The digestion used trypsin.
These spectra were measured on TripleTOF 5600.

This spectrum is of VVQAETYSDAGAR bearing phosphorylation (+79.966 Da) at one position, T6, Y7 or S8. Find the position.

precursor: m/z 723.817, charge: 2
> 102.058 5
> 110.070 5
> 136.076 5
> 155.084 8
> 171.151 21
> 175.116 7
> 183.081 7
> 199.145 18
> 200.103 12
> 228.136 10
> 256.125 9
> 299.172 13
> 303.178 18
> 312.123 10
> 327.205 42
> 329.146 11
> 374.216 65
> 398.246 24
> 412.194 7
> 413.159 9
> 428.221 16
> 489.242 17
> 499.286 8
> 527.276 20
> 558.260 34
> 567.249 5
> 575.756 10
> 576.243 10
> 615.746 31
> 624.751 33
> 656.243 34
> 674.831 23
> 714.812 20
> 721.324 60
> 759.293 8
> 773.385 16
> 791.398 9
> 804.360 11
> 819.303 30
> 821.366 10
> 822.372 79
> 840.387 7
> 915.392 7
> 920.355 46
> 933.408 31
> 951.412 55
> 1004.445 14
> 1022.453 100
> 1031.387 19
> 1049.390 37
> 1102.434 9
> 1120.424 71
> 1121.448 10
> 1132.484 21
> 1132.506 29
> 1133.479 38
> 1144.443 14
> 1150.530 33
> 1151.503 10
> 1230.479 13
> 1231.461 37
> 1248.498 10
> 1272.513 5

The fragment evidence, y6 at 656.243 and b7 at 791.398, agrees with S8 but not with Y7. Agreement with y6 at 656.243, b7 at 791.398 and y7 at 819.303 is found for S8 but not for T6. The site turns out to be S8: VVQAETYS[Phospho]DAGAR.

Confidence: high, 99%
Ion assignments: 136.076 [immonium Y]; 171.151 [a2]; 175.116 [y1]; 199.145 [b2]; 200.103 [QA internal]; 228.136 [VQ internal]; 299.172 [VQA internal]; 303.178 [y3]; 327.205 [b3]; 329.146 [QAE internal]; 374.216 [y4]; 398.246 [b4]; 489.242 [y5]; 499.286 [a5]; 527.276 [b5]; 558.260 [y6-H3PO4]; 575.756 [y11-H3PO4 2+]; 615.746 [y11-H2O 2+]; 624.751 [y11 2+]; 656.243 [y6]; 674.831 [prec-H3PO4 2+]; 714.812 [prec-H2O 2+]; 721.324 [y7-H3PO4]; 773.385 [b7-H2O]; 791.398 [b7]; 819.303 [y7]; 822.372 [y8-H3PO4]; 920.355 [y8]; 951.412 [y9-H3PO4]; 1022.453 [y10-H3PO4]; 1031.387 [y9-H2O]; 1049.390 [y9]; 1102.434 [y10-H2O]; 1120.424 [y10]; 1144.443 [b10]; 1150.530 [y11-H3PO4]; 1230.479 [y11-H2O]; 1231.461 [y11-NH3]; 1248.498 [y11]; 1272.513 [b12]